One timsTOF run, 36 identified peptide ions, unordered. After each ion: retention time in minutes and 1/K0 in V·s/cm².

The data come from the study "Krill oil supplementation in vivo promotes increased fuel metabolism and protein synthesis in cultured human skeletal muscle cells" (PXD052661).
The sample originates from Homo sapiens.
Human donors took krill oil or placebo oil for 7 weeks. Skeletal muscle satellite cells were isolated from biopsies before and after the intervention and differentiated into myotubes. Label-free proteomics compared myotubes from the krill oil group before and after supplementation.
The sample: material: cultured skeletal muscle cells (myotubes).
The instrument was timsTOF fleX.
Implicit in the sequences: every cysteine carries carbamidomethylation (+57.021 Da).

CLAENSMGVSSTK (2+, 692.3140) RT 13.7 min; 1/K0 = 0.888
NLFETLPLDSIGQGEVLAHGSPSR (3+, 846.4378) RT 45.5 min; 1/K0 = 0.979
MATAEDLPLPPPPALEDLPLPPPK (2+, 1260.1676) RT 55.3 min; 1/K0 = 1.186
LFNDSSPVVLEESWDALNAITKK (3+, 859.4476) RT 54.9 min; 1/K0 = 0.997
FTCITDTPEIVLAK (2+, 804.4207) RT 36.4 min; 1/K0 = 0.987
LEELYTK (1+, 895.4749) RT 14.0 min; 1/K0 = 1.256
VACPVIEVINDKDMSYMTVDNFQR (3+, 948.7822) RT 43.5 min; 1/K0 = 0.945
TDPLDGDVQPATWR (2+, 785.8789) RT 28.9 min; 1/K0 = 0.919
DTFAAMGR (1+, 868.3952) RT 16.6 min; 1/K0 = 1.239
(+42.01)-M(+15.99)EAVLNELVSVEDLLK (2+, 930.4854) RT 65.4 min; 1/K0 = 1.075
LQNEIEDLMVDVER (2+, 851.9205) RT 43.9 min; 1/K0 = 0.983
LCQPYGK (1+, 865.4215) RT 8.9 min; 1/K0 = 1.236
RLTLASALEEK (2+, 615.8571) RT 21.2 min; 1/K0 = 0.892
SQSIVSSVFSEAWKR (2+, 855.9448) RT 35.7 min; 1/K0 = 1.059
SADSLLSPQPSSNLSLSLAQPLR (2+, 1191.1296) RT 45.1 min; 1/K0 = 1.160
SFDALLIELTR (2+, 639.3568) RT 51.6 min; 1/K0 = 0.894
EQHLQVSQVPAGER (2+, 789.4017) RT 13.3 min; 1/K0 = 0.922
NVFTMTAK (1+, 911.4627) RT 18.4 min; 1/K0 = 1.271
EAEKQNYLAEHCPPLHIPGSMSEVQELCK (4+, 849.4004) RT 31.4 min; 1/K0 = 0.895
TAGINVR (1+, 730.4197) RT 9.4 min; 1/K0 = 1.118
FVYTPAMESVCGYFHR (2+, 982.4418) RT 36.1 min; 1/K0 = 1.138
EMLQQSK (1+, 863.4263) RT 7.5 min; 1/K0 = 1.228
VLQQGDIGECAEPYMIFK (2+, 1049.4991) RT 39.8 min; 1/K0 = 1.096
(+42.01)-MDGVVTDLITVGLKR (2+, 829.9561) RT 57.5 min; 1/K0 = 1.029
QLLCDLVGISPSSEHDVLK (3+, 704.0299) RT 37.9 min; 1/K0 = 0.897
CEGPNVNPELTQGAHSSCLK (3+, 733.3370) RT 18.2 min; 1/K0 = 0.922
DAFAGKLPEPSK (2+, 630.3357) RT 18.9 min; 1/K0 = 0.877
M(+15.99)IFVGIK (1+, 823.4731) RT 23.4 min; 1/K0 = 1.201
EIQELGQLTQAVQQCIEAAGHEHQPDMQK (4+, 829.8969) RT 45.6 min; 1/K0 = 0.917
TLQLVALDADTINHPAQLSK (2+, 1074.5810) RT 34.9 min; 1/K0 = 1.191
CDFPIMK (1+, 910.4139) RT 23.3 min; 1/K0 = 1.253
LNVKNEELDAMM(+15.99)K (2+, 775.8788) RT 17.7 min; 1/K0 = 0.963
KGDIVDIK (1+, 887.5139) RT 11.6 min; 1/K0 = 1.239
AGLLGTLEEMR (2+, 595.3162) RT 36.7 min; 1/K0 = 0.866
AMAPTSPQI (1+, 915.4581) RT 23.4 min; 1/K0 = 1.267
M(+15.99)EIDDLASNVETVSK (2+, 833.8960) RT 27.6 min; 1/K0 = 0.972